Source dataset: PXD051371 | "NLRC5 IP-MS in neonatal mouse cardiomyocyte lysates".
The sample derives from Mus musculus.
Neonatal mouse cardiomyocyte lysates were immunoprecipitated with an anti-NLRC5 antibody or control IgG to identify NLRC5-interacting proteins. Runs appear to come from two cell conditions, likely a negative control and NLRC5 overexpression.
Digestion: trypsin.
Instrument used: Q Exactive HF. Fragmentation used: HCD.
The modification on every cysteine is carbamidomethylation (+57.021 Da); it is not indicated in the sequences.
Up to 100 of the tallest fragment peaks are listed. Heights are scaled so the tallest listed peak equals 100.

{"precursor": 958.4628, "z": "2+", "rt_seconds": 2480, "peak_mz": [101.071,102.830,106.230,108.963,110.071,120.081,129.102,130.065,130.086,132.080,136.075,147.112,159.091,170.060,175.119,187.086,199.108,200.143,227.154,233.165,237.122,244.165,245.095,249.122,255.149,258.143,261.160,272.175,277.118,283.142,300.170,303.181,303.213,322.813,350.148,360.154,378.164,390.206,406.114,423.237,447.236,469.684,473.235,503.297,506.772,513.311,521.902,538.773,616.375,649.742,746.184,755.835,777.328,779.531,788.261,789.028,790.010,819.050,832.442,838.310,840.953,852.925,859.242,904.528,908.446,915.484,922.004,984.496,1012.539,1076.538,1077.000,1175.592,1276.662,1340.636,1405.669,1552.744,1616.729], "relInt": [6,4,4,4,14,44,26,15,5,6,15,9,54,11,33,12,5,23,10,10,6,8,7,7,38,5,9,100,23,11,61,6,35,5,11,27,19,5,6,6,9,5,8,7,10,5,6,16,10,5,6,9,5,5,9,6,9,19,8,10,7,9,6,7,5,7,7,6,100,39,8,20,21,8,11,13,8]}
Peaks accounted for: 120.081 imm. F, 136.075 imm. Y, 159.091 imm. W, 175.119 y1, 272.175 a2, 300.170 b2, 303.213 y2, 360.154 internal-FET-H2O, 378.164 internal-FET, 447.236 b3, 503.297 y4, 506.772 y9-CH4SO^2, 538.773 y9^2, 616.375 y5, 832.442 y7, 915.484 y8-CH4SO, 1012.539 y9-CH4SO, 1076.538 y9, 1340.636 y11
Top hit: WLFETYPM(ox)SELAEKR
Match probability: 0.99
Mods: oxidation on M8
Molecular formula: C88H130N20O26S
Share of listed intensity explained: 52%
Bonds covered: 9 of 14
Source protein: Xin actin-binding repeat-containing protein 1 (Xirp1, O70373)
Protein positions: 600-614
Taxon: Mus musculus
Precursor neutral mass: 1914.911 Da